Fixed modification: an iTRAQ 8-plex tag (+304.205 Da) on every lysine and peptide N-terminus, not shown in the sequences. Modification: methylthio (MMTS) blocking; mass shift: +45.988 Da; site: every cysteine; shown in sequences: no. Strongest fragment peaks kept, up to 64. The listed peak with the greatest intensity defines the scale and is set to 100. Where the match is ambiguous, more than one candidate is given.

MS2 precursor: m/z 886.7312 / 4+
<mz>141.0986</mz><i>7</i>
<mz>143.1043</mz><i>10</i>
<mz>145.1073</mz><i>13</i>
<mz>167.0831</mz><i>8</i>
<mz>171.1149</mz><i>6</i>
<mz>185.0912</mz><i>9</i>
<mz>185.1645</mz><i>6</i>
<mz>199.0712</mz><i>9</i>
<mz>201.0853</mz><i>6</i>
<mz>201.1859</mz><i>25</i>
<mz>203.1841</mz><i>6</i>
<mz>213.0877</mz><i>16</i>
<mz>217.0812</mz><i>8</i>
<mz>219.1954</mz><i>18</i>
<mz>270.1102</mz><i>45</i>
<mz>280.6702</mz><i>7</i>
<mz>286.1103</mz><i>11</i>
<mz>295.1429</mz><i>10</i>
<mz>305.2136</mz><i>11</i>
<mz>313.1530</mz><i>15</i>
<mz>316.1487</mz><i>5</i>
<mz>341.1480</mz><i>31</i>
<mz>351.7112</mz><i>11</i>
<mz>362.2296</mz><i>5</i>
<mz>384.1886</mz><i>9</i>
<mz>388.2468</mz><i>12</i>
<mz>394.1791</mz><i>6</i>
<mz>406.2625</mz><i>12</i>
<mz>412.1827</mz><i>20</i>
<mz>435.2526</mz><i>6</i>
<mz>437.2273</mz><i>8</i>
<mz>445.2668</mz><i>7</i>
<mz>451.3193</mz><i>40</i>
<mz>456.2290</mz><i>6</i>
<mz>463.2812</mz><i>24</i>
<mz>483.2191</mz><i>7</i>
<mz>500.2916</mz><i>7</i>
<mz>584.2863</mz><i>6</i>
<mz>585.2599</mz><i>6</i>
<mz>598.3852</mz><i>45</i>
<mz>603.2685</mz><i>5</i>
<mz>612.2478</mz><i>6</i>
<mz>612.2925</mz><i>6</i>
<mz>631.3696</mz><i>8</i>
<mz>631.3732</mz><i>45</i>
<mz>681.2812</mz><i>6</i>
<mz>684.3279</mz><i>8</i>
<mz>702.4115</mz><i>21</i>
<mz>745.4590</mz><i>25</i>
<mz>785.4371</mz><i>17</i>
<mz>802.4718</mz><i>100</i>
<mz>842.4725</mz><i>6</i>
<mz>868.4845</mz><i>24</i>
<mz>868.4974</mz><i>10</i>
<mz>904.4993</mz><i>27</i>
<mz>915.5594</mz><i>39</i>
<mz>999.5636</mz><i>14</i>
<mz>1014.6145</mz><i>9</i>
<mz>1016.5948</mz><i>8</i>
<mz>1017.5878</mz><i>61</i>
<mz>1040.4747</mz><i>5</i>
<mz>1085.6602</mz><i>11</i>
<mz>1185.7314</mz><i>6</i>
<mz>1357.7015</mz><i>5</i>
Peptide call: TGPAATTLPDGAAAESLVESSEVAVIGFFK
Assignment confidence: high, 90%
Close rivals: none close
Monoisotopic mass: 3542.8970 Da | Intensity explained: 68% | Source protein: Protein disulfide-isomerase (P4HB, P07237) | Location: 133-162 | Protein's organism: Homo sapiens | Residues the ladder does not order: P3-A4, P9-A12, A13-V23
Ions assigned:
802.4718 y4
1017.5878 b8
598.3852 y2
631.3732 b4
270.1102 internal PDG
451.3193 y1
915.5594 y5
341.1480 internal PDGA
904.4993 b7
745.4590 y3
463.2812 b2
702.4115 b5
412.1827 internal PDGAA
785.4371 b6-H2O
213.0877 internal PD
999.5636 b8-H2O
406.2625 b1
1085.6602 y7
305.2136 tag ion
295.1429 internal FF
185.0912 internal PD-CO
199.0712 internal ES-H2O
1014.6145 y6
217.0812 internal ES
445.2668 b2-H2O
483.2191 internal PDGAAA
201.0853 internal AE
1357.7015 b12
316.1487 internal VES

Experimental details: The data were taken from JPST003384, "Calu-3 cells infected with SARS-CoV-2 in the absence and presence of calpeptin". The sample analysed here came from Homo sapiens. The sample: strain: Calu-3; material: cells. For digestion, trypsin was used. Recorded on TripleTOF 5600.